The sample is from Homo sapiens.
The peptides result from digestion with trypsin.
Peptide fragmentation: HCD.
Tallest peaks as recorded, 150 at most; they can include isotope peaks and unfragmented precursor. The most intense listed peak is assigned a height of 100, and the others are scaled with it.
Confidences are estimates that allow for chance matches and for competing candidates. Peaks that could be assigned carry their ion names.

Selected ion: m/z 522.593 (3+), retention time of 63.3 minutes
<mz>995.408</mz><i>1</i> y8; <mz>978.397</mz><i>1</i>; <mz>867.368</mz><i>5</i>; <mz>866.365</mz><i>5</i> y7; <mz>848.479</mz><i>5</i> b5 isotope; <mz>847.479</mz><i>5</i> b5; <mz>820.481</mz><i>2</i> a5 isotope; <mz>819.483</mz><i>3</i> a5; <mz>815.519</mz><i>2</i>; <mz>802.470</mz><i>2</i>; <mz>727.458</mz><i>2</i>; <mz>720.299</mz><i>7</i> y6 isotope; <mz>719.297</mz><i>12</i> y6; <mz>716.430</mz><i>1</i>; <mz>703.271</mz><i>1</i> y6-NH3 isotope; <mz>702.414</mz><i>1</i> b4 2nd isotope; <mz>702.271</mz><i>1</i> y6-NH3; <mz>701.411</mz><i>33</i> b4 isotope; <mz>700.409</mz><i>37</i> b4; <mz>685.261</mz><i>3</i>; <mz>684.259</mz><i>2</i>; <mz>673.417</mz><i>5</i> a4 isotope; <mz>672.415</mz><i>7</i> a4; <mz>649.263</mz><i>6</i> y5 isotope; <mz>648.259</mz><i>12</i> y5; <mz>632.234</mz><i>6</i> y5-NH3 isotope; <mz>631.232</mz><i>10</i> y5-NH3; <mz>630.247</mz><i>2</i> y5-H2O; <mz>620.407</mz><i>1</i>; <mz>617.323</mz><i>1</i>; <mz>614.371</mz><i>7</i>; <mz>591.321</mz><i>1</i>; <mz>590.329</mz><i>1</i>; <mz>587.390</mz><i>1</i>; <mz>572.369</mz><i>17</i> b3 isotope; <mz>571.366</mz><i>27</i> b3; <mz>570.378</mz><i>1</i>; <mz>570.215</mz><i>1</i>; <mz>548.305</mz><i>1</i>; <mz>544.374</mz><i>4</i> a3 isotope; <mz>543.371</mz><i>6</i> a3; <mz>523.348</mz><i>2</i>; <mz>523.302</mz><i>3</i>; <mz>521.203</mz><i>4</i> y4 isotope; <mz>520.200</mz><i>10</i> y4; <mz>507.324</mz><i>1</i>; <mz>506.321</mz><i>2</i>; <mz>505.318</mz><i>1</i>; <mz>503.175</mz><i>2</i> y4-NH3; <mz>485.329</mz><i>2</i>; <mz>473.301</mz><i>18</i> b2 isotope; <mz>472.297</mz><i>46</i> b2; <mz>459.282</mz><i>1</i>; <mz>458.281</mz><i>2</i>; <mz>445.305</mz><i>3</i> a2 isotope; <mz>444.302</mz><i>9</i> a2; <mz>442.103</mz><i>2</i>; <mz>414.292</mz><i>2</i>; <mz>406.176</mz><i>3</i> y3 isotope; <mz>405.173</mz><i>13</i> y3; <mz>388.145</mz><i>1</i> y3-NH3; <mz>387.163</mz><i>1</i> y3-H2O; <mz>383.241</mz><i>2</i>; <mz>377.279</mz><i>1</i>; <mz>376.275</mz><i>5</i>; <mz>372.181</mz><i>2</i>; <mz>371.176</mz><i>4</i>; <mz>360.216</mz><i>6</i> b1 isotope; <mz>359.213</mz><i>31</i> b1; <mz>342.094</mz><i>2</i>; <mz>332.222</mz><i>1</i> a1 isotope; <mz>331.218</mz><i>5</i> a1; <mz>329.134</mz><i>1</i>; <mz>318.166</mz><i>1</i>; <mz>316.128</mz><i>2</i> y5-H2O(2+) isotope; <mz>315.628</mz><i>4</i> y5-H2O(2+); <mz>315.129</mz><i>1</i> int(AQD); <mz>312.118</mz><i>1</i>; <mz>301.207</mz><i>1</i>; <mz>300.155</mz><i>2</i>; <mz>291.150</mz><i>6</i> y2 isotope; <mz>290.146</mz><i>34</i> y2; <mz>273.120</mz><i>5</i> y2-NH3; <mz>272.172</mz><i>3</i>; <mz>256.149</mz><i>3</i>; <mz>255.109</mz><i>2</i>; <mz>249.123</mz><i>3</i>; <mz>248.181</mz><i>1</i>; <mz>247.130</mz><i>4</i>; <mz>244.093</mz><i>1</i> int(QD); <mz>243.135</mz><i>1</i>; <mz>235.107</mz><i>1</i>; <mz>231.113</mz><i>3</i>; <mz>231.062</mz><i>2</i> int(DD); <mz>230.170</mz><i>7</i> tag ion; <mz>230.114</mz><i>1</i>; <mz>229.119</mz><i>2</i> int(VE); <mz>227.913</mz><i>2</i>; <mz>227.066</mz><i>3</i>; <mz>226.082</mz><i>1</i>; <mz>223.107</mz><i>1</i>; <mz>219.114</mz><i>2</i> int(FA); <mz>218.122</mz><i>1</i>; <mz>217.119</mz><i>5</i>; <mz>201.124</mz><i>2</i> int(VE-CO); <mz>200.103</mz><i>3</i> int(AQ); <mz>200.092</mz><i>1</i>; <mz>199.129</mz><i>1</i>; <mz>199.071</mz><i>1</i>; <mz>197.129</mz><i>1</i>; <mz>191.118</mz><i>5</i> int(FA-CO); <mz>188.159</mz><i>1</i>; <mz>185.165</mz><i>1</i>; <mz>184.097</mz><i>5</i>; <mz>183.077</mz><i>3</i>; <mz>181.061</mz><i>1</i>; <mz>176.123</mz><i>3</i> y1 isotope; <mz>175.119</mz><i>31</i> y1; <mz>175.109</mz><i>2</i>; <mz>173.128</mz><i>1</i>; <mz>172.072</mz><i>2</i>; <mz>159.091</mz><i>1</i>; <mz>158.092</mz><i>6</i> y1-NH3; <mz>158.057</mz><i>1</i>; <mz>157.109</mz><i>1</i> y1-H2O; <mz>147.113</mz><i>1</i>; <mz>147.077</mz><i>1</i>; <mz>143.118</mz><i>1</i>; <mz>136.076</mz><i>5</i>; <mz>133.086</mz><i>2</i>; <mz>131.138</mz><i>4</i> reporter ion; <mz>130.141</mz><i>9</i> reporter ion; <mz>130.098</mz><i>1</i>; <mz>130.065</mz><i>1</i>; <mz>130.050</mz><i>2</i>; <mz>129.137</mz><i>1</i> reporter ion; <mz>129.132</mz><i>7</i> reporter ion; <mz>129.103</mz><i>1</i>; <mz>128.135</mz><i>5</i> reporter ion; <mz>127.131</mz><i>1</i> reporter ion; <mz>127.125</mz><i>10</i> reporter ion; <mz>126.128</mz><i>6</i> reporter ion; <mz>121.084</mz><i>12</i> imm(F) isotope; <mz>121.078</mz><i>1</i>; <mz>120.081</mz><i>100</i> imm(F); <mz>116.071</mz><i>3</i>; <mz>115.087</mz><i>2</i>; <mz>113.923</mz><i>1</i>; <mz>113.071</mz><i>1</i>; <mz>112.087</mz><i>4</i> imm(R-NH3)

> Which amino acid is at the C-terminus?
It is arginine (R).

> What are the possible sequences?
* (+229.16)-ELVEFAQDDDR (confidence 0.99)

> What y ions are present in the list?
y1, y2, y3, y4, y5, y6, y7 and y8.

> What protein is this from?
Clathrin interactor 1 (CLINT1, Q14677), residues 134 to 144.

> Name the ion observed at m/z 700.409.
The ion observed at m/z 700.409 is b4. It represents the first 4 residues (ELVE), charge 1+.

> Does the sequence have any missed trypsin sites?
No missed sites.